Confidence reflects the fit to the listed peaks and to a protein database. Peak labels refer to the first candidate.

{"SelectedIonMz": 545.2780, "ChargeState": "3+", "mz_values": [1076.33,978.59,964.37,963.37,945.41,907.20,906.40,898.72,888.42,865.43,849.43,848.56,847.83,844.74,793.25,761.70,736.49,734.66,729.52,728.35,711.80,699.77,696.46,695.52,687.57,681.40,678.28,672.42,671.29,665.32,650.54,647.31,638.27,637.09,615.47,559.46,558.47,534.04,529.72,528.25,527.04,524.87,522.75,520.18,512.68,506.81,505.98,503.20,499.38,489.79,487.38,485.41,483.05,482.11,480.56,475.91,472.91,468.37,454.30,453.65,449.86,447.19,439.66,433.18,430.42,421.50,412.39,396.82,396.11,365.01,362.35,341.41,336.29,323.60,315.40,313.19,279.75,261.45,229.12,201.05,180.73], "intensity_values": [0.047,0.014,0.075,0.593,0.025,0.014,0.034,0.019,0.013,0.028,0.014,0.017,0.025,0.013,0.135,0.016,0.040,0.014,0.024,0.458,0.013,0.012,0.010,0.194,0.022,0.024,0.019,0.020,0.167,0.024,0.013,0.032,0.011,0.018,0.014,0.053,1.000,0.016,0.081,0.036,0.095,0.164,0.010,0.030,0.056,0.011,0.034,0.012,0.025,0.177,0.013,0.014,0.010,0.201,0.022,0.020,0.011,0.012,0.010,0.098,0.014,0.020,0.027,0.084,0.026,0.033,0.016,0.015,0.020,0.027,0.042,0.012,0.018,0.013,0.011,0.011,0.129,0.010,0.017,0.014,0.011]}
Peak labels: 362.35 (y4) | 558.47 (y6 +PV) | 279.75 (y6^2) | 671.29 (y7 +L) | 728.35 (y8 +G) | 365.01 (y8^2) | 421.50 (y9^2 +L) | 665.32 (b6) | 793.25 (b8 +AG) | 906.40 (b9 +L) | 453.65 (b9^2) | 963.37 (b10 +G) | 482.11 (b10^2) | 1076.33 (b11 +L) | 687.57 (b14^2 +PVT) | 647.31 (b6-H2O) | 865.43 (b10-H3PO4) | 945.41 (b10-H2O) | 433.18 (b10-H3PO4^2) | 489.79 (b11-H3PO4^2) | 529.72 (b11-H2O^2) | 695.52 (b16-H3PO4^2) | 559.46 (y6 M+1) | 672.42 (y7 M+1) | 729.52 (y8 M+1) | 907.20 (b9 M+1) | 964.37 (b10 M+1)
Best match: DIS(+79.97)PTAAGLGLPVTGGK
Reliability: 98%
Monoisotopic mass: 1632.8124 Da
Explained intensity: 76%
Bonds covered: 7 of 16
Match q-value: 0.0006
Precursor neutral mass: 1632.812 Da
Order taken from the database: D1-A6, A7-G8, P12-V13, G15-K17

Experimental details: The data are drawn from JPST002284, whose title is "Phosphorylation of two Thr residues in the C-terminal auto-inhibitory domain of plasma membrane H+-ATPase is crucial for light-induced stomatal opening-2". In terms of species, the sample is from Arabidopsis thaliana. Phosphoproteome analysis of Arabidopsis guard cell protoplasts from wild type and phot1-5 phot2-1 mutant, kept under red light with or without a blue light pulse. The aim is to find which H+-ATPase sites are phosphorylated in response to blue light in a phototropin-dependent way. Conditions of this sample: material: guard cell protoplasts; extract: phosphopeptide enrichment (HAMMOC titania). For digestion, trypsin was used. Analysis was carried out on LTQ Orbitrap. Expect fragment mass errors of up to 0.5 m/z.